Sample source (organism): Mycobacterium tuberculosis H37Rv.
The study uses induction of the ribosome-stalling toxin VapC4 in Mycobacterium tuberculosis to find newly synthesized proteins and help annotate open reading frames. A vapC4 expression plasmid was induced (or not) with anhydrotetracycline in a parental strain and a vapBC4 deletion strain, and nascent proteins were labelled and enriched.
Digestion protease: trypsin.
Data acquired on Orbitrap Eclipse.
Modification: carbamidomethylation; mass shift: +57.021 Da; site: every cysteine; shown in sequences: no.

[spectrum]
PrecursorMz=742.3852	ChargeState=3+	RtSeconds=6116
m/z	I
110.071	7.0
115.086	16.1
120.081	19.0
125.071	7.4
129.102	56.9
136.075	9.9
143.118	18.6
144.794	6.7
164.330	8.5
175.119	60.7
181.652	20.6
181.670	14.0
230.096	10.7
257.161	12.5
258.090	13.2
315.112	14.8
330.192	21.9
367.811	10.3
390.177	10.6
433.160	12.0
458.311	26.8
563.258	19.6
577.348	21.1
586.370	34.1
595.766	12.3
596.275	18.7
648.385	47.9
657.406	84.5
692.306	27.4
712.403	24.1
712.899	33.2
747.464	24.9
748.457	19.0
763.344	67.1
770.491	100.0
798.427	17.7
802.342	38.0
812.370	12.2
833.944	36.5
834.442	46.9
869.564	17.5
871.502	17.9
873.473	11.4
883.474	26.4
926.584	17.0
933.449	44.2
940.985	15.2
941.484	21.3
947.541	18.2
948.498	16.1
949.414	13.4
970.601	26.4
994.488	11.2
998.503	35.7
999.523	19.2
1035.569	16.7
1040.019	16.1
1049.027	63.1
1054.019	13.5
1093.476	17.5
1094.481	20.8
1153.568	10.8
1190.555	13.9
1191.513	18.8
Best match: no confident match
Neutral mass: 2224.134 Da